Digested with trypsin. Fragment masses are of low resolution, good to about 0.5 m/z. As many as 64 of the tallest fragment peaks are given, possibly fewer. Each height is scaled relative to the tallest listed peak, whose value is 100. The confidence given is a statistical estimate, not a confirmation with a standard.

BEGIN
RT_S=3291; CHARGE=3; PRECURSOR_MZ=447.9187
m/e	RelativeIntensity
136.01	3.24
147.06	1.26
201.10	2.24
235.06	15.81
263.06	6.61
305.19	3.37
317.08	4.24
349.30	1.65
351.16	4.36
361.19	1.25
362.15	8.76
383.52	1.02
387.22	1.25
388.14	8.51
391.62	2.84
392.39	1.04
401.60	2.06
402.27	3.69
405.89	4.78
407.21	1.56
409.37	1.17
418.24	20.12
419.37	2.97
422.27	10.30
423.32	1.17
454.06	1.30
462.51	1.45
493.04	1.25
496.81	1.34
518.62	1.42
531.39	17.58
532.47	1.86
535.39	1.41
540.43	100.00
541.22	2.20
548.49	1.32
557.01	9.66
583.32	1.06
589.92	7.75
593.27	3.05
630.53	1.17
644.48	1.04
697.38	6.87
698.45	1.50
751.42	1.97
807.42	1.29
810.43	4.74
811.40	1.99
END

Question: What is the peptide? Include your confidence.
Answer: {"KDYYKILGVDK": "very likely, 95%"}

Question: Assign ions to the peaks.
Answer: {"540.43": "b(9)++", "418.24": "y(4)+", "531.39": "y(5)+", "136.01": "immonium Y", "419.37": "y(4)+ iso1", "532.47": "y(5)+ iso1"}

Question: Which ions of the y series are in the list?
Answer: y4 and y5.